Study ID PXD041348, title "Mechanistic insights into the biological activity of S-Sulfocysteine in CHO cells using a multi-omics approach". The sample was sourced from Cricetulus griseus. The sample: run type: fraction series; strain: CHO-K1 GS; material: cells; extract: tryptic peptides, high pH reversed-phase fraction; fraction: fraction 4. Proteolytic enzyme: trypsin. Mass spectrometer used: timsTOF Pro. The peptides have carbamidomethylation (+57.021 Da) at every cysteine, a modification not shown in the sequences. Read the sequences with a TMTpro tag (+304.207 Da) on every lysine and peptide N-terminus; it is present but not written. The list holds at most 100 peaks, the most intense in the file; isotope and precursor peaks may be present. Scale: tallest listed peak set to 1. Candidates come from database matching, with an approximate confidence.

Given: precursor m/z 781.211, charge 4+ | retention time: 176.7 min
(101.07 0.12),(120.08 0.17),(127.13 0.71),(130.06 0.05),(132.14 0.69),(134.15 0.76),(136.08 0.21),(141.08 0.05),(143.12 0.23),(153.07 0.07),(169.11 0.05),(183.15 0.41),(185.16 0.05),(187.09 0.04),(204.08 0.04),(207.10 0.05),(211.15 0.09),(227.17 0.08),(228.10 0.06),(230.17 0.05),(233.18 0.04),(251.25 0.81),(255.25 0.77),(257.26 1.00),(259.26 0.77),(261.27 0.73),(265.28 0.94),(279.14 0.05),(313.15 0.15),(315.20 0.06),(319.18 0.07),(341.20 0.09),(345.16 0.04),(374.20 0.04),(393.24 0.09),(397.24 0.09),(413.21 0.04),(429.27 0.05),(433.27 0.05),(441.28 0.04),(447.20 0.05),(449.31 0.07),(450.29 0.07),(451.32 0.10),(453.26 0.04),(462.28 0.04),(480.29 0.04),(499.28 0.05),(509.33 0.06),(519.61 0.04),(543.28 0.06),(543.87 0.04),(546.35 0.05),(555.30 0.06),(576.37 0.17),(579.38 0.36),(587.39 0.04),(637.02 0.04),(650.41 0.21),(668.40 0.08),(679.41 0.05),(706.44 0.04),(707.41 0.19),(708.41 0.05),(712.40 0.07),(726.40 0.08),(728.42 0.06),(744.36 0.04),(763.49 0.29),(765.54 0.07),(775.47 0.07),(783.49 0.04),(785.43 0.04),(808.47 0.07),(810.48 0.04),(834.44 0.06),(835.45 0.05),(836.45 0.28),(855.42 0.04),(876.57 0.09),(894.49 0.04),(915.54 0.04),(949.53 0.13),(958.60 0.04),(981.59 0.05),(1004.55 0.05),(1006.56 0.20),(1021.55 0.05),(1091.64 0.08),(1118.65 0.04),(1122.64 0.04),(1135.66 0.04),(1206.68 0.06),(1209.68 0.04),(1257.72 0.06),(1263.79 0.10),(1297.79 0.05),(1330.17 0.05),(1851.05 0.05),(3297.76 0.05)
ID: GTLMELGISPIVTSGLIMQLLAGAK
Probability: 0.90
PTMs: only the fixed ones
Formula: C128[13C]14H247N29[15N]4O39S2
Calculated mass: 3120.8151 Da
Share of listed intensity explained: 31%
Cleavages seen: 12 of 24
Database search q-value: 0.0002
Observed mass: 3120.815 Da
Interpreted peaks:
127.13 → reporter ion
132.14 → reporter ion
134.15 → reporter ion
451.32 → y1
576.37 → b3
579.38 → y3
650.41 → y4
679.41 → a4
707.41 → b4
708.41 → b4 iso1
763.49 → y5
836.45 → b5
876.57 → y6
949.53 → b6
958.60 → y16^2
1006.56 → b7
1118.65 → y8-NH3
1135.66 → y8
1206.68 → b9